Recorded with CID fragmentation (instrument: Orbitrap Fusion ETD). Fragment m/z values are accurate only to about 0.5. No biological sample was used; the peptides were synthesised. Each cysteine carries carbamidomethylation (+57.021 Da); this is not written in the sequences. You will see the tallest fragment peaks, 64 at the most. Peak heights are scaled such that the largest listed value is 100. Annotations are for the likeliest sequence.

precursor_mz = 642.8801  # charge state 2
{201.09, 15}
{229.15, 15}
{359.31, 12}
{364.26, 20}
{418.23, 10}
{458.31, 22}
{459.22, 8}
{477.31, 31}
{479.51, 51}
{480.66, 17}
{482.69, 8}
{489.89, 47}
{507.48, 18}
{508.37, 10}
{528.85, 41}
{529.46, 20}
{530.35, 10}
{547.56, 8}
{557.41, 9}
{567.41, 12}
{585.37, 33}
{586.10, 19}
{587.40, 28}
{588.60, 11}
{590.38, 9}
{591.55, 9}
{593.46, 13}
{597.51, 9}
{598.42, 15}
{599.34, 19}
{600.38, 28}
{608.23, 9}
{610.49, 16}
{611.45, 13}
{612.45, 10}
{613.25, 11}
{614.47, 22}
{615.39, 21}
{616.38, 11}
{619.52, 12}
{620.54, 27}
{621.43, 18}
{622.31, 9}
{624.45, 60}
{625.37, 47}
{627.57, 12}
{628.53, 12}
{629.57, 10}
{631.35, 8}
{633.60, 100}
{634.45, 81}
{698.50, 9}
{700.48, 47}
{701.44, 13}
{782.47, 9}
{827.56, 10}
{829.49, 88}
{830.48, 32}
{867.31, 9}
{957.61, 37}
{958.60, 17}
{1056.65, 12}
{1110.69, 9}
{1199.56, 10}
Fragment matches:
| m/z | ion |
|---|---|
| 359.31 | y3 |
| 458.31 | y4 |
| 587.40 | y5 |
| 700.48 | y6 |
| 829.49 | y7 |
| 957.61 | y8 |
| 479.51 | y8^2+ |
| 1056.65 | y9 |
| 528.85 | y9^2+ |
| 229.15 | b2 |
| 585.37 | b5 |
| 698.50 | b6 |
| 827.56 | b7 |
| 1110.69 | b10 |
| 567.41 | b5-H2O |
| 201.09 | a2 |
| 633.60 | prec-H2O^2+ |
| 459.22 | y4 isotope |
| 701.44 | y6 isotope |
| 830.48 | y7 isotope |
| 958.60 | y8 isotope |
Match: DIVKELEVAIR, firm, 99%
Calculated monoisotopic mass: 1283.7449 Da | Precursor error: +0.6 ppm | Matched intensity: 44% | Cleavages seen: 8 of 10 | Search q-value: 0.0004